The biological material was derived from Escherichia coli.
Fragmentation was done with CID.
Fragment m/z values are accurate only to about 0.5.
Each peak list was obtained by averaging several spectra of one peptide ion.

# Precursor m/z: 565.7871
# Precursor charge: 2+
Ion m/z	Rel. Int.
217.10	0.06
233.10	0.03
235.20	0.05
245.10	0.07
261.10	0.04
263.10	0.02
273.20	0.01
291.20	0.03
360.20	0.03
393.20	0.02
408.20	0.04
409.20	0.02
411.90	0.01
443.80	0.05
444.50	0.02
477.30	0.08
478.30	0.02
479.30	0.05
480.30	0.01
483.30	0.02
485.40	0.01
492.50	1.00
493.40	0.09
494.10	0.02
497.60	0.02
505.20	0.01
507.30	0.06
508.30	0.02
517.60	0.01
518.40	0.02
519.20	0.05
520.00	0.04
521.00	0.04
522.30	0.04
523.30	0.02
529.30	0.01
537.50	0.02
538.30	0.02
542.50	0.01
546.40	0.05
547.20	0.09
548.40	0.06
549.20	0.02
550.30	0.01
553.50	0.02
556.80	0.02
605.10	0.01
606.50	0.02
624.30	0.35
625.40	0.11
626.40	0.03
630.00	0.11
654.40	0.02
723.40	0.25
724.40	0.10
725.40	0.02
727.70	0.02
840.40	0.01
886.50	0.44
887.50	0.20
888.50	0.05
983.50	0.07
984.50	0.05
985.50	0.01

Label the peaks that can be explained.
492.50 y8++, 886.50 y7, 624.30 y5, 723.40 y6, 887.50 y7 isotope, 625.40 y5 isotope, 724.40 y6 isotope, 477.30 y4, 983.50 y8, 245.10 b2, 507.30 b4, 479.30 a4, 443.80 y7++, 984.50 b8, 408.20 b3, 291.20 y3, 478.30 y4 isotope, 654.40 b5, 508.30 b4 isotope, 985.50 b8 isotope

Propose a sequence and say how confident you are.
1. FPYVFWGSK (prob. 99%)

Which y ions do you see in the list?
y3, y4, y5, y6, y7 and y8.

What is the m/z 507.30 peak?
That's b4 at m/z 507.30, in other words the first 4 residues (FPYV), charge 1+.